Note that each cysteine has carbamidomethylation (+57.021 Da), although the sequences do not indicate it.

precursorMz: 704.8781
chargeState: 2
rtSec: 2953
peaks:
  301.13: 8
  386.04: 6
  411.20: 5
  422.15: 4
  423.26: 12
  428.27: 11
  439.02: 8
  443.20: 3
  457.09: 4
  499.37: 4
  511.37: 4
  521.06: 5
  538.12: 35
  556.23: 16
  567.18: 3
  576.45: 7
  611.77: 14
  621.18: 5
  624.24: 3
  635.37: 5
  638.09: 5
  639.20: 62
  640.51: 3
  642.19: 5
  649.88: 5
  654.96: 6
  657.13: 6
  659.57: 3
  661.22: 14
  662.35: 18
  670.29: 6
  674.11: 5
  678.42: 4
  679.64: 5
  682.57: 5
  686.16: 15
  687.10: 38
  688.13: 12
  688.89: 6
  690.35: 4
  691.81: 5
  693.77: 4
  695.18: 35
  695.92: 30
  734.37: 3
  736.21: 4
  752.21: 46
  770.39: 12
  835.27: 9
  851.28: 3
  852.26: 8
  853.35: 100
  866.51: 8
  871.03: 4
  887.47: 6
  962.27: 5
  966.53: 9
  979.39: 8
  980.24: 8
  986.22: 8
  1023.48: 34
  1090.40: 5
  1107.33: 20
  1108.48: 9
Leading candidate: VSAQGITLTDNQR[+6.0201]
Chance of being right: 99%
Lower-ranked matches: -
Modifications: a heavy SILAC label on R13; Molecular formula: C51[13C]6H99N19O22; Calculated mass: 1407.7413 Da; Explained intensity: 52%; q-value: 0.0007; Measured neutral mass: 1407.742 Da
Fragment annotation: 386.04 b4+ | 423.26 y3+ | 443.20 b5+ | 538.12 y4+ | 556.23 b6+ | 611.77 y11++ | 621.18 y5-H2O+ | 639.20 y5+ | 657.13 b7+ | 695.92 precursor-H2O++ | 734.37 y6-H2O+ | 752.21 y6+ | 770.39 b8+ | 835.27 y7-H2O+ | 853.35 y7+ | 966.53 y8+ | 1023.48 y9+

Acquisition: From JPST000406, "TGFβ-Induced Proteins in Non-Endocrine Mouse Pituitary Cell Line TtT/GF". Species: Mus musculus. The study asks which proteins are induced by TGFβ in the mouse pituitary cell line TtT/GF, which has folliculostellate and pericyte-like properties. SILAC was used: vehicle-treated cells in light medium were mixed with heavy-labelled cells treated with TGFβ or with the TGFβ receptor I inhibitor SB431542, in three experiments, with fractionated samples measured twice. Sample details: strain: TtT/GF; material: cultured cells; silac mix: vehicle (light) and TGFβ (heavy); fraction: fraction 12. The digest was prepared with trypsin. Source instrument: LTQ Orbitrap. Low-resolution MS/MS; allow 0.5 m/z on fragment masses.